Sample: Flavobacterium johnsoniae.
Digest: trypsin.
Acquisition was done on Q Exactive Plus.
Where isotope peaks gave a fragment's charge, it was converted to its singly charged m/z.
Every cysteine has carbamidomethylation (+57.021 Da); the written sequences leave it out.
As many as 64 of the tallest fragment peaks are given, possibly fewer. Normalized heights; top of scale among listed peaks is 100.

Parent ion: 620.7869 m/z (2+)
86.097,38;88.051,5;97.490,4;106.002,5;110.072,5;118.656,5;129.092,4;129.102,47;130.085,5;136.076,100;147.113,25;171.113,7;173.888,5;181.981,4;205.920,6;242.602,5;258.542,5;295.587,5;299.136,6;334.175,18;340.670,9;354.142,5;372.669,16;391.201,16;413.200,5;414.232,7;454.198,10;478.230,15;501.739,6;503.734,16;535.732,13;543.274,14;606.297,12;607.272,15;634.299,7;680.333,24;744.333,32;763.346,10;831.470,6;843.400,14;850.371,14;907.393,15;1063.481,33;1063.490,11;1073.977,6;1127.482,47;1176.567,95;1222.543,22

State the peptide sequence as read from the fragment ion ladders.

At charge 2+, a precursor m/z of 620.7869 gives a neutral mass of 1239.559 Da.

The y-ion series, read from the C-terminus, with a start of 19.018 (water plus a proton):
y1 147.113: +128.095 = K
y3 391.201: +244.088 = a gap consistent with D + E, or M(+15.99) + P
y4 478.230: +87.029 = S
y5 607.272: +129.042 = E
y6 744.333: +137.061 = H
y7 907.393: +163.060 = Y
y9 1127.482: +220.089 = a gap consistent with G + Y
Final y -> MH+: 113.08 = L/I

b-ion ladder, read starting at the N-terminus, from a single proton (1.007):
b2 171.113: +170.106 = a gap consistent with A + V, or G + L/I
b3 334.175: +163.062 = Y
b5 634.299: +300.124 = a gap consistent with H + Y, or N + W
b6 763.346: +129.047 = E
b7 850.371: +87.025 = S
Final b -> MH+ less water: 372.18 = an open gap

Joining the ladders at b 171.113 and y 1127.482: 57.02 = G

These steps get as far as LGYYHES[244.088 Da]K, leaving the gaps open. Leu and Ile weigh the same, so both are written L.

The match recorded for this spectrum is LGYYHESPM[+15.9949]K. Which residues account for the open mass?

PM[+15.9949] accounts for the 244.088 gap (calc. 244.088).
Its calculated mass is 1239.559 Da, and the precursor gives 1239.559.

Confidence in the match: confident
Annotated peaks:
147.11: y1+
391.20: y3+
478.23: y4+
607.27: y5+
744.33: y6+
372.67: y6++
907.39: y7+
454.20: y7++
535.73: y8++
1127.48: y9+
171.11: b2+
334.18: b3+
634.30: b5+
763.35: b6+
850.37: b7+
129.10: y1-H2O+
130.09: y1-NH3+
414.23: y4-CH4SO+
543.27: y5-CH4SO+
680.33: y6-CH4SO+
340.67: y6-CH4SO++
843.40: y7-CH4SO+
503.73: y8-CH4SO++
1063.48: y9-CH4SO+
354.14: int HES
86.10: imm(L/I)
110.07: imm(H)
136.08: imm(Y)